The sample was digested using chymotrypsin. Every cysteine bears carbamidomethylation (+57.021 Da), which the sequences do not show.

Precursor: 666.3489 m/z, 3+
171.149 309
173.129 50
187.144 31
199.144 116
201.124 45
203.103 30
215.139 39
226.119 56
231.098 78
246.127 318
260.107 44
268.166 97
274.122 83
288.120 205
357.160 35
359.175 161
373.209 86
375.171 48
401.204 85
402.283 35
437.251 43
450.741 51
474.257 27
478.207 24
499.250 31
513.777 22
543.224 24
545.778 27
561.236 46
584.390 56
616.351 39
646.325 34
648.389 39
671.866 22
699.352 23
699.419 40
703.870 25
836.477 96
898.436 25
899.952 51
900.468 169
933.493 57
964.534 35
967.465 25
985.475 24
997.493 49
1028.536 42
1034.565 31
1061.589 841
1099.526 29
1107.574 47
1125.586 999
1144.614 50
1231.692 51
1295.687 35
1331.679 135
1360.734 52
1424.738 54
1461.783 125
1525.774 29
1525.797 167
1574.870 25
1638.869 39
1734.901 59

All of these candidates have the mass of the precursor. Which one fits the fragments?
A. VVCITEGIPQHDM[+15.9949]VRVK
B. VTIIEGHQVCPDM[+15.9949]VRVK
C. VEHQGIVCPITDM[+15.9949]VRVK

A
How many b and y ions does each candidate match? 13 for A, 3 for B and 2 for C.

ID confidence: 99%
Assignments: 402.283 is y3; 648.389 is y5; 900.468 is y7; 450.741 is y7^2; 1028.536 is y8; 1125.586 is y9; 1295.687 is y11; 1424.738 is y12; 1525.774 is y13; 1638.869 is y14; 899.952 is y15^2; 199.144 is b2; 359.175 is b3; 584.390 is y5-CH4SO; 699.419 is y6-CH4SO; 373.209 is y6-H2O^2; 836.477 is y7-CH4SO; 964.534 is y8-CH4SO; 1061.589 is y9-CH4SO; 1107.574 is y9-H2O; 1231.692 is y11-CH4SO; 1360.734 is y12-CH4SO; 703.870 is y12-H2O^2; 1461.783 is y13-CH4SO; 1574.870 is y14-CH4SO; 1734.901 is y15-CH4SO; 171.149 is a2; 268.166 is int GIP; 288.120 is int TEG; 357.160 is int CIT-H2O; 375.171 is int CIT; 401.204 is int ITEG; 478.207 is int PQHD